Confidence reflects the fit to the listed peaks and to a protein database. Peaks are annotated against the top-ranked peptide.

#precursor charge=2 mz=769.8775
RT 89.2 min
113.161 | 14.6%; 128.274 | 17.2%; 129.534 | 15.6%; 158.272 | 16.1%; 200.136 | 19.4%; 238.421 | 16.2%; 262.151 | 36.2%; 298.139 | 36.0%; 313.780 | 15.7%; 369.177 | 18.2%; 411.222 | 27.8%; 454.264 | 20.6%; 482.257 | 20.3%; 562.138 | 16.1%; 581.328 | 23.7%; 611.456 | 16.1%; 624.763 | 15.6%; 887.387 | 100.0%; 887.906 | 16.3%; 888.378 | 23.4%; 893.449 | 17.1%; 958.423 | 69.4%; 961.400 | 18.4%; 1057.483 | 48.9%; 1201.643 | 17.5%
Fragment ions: 262.151 is y2, 887.387 is y9, 958.423 is y10, 1057.483 is y11, 369.177 is b4, 482.257 is b5, 581.328 is b6, 454.264 is a5, 298.139 is int PAE, 411.222 is int PAEL
Match: APAELVAPDGGSPDSR
Reliability: good
Chemical formula: C64H103N19O25
Mass error: +2.1 ppm
Explained intensity: 61%
Cleavages seen: 5 of 15
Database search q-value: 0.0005
Protein: DUF3700 domain-containing protein (LOC112290009, A0A2K1L939)
Residues: 12-27
Taxon: Physcomitrium patens

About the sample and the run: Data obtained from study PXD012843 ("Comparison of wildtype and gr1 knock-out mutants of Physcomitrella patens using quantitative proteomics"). Sampled organism(s): Physcomitrium patens. Peptides were produced with trypsin as the protease. Mass spectrometer Q Exactive, fragmentation HCD.